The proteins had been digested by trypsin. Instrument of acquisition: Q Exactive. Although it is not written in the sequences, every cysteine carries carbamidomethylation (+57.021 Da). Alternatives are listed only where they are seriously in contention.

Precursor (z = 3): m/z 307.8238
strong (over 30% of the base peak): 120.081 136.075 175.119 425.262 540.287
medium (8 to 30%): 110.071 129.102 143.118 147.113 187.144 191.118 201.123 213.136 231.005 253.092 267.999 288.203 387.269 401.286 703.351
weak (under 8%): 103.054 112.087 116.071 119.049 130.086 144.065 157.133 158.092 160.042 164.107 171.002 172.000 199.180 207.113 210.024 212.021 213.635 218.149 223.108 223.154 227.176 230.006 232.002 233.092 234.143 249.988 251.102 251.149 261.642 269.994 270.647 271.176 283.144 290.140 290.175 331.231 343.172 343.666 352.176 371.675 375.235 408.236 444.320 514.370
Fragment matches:
175.119  y1 +R
288.203  y2 +I
425.262  y3 +H
213.136  y3(2+)
540.287  y4 +D
270.647  y4(2+)
703.351  y5 +Y
352.176  y5(2+)
158.092  y1-17
271.176  y2-17
408.236  y3-17
261.642  y4-18(2+)
343.172  y5-18(2+)
343.666  y5-17(2+)
191.118  a2
223.154  int HI-28
251.149  int HI
253.092  int DH
110.071  immonium H
112.087  immonium R-17
120.081  immonium F
136.075  immonium Y
Putative IDs:
1. AFYDHIR: 99%
Monoisotopic mass: 920.4505 Da
Mass error: -1.0 ppm
Intensity explained: 61%
Backbone bonds with an ion: 5 of 6
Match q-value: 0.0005
Observed mass: 920.450 Da
Order not shown by the fragments: A1-F2